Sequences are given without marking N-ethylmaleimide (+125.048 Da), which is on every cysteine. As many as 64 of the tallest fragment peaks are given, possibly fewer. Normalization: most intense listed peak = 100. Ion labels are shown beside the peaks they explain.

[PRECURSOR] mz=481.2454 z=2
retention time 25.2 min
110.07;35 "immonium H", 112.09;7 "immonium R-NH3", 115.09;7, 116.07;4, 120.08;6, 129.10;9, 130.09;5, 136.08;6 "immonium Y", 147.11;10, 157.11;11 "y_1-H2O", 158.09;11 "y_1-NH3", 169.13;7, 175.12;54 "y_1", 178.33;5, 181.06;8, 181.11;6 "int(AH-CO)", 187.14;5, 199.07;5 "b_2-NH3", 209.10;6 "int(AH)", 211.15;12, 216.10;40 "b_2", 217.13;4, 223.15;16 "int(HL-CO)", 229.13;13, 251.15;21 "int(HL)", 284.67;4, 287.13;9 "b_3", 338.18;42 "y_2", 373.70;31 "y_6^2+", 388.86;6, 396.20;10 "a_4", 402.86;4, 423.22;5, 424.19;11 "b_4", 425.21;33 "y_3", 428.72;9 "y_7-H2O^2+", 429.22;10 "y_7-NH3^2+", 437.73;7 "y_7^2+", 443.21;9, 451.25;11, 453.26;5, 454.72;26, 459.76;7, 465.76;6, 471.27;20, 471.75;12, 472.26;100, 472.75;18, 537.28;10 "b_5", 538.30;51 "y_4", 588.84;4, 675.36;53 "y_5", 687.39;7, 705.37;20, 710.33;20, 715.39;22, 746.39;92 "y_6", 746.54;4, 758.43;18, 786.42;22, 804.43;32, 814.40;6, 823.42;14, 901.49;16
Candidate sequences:
  SQAHLSYR, probability 99%
Mods: none
Theoretical neutral mass: 960.4777 Da
Error: -1.5 ppm
Backbone bonds with an ion: 7 of 7
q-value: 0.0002
Protein: Proteophosphoglycan 5 (FGENESH: predicted gene_5.494, A0A0K3CDU3)
Position in protein: 624-631
Neutral mass: 960.476 Da
Termini: one end was not made by the enzyme
Residues whose order the peaks leave open: none

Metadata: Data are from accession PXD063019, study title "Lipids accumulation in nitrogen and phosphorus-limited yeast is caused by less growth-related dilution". Species listed for the study: Yarrowia lipolytica and Rhodotorula toruloides. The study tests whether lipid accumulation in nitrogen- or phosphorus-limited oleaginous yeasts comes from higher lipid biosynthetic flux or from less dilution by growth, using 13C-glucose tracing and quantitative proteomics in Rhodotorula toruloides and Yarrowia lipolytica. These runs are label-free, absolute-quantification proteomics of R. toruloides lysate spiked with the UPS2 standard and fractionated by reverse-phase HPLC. Digestion protease: trypsin. Which fragmentation method? HCD.